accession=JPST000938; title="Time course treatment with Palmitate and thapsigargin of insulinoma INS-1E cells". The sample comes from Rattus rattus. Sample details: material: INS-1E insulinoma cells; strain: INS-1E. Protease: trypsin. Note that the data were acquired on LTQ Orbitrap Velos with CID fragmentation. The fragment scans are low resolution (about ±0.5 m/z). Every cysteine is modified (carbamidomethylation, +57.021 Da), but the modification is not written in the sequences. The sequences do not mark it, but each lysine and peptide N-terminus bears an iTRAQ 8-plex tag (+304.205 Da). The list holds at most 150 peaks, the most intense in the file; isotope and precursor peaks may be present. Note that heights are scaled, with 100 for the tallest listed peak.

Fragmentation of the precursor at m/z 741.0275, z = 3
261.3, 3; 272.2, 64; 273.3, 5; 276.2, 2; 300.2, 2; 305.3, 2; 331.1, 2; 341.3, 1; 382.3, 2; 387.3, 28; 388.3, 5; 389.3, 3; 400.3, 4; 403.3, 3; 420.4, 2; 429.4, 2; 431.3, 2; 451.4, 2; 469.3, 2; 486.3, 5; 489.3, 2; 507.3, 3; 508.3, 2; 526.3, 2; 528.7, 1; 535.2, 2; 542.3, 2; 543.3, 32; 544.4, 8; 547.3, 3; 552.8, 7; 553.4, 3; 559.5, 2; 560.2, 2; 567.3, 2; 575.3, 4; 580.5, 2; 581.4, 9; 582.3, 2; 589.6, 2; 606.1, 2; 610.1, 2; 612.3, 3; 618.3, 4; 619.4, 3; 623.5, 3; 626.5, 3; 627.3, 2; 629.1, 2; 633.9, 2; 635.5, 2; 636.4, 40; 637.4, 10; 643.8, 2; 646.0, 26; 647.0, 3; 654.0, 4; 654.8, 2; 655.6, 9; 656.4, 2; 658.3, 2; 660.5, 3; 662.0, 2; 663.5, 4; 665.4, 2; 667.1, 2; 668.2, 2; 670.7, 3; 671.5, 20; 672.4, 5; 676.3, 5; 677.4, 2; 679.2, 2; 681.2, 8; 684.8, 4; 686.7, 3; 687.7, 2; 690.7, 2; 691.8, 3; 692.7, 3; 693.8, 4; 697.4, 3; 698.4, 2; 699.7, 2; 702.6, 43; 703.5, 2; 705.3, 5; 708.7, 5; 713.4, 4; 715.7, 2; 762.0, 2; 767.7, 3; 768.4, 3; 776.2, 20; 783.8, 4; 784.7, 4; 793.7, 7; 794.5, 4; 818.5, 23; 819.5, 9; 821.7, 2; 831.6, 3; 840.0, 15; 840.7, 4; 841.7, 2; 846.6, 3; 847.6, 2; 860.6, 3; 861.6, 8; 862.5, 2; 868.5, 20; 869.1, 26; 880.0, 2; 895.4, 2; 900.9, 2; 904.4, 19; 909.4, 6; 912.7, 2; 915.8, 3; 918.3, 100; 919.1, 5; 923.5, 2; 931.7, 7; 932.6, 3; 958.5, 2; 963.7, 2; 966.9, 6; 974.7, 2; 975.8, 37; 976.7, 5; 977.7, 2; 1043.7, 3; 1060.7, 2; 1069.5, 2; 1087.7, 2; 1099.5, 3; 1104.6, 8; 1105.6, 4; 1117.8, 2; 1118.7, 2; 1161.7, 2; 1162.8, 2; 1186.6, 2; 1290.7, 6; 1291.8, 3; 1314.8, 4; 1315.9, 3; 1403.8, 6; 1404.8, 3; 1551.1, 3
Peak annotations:
ion	m/z
y2 +PR	272.2
y3 +D	387.3
y4 +V	486.3
y5 +G	543.3
y6 +Q	671.5
y7 +F	818.5
y8 +L	931.7
y9 +E	1060.7
y10 +G	1117.8
y11++ +Q	623.5
b1 +N(deam)	420.4
b2 +S	507.3
b3 +E	636.4
b5 +PQ	861.6
b7 +DQ	1104.6
b8 +G	1161.7
b8++	581.4
b9 +E	1290.7
b9++	646.0
b10 +L	1403.8
b10++	702.6
b11++ +F	776.2
b12++ +Q	840.0
b13++ +G	868.5
b14++ +V	918.3
b15++ +D	975.8
y4-NH3	469.3
y3 M+1	388.3
y5 M+1	544.4
b3 M+1	637.4
y6 M+1	672.4
y7 M+1	819.5
b5 M+1	862.5
y8 M+1	932.6
b7 M+1	1105.6
b8 M+1	1162.8
b9 M+1	1291.8
b10 M+1	1404.8
Rank 1: N(deam)SEPQDQGELFQGVDPR (98%)
Modifications: deamidation on N1 | Formula: C87[13C]7H145N26[15N]O35 | Calculated monoisotopic mass: 2220.0602 Da | Mass error: +0.2 ppm | Source protein: Neurosecretory protein VGF (Vgf, P20156)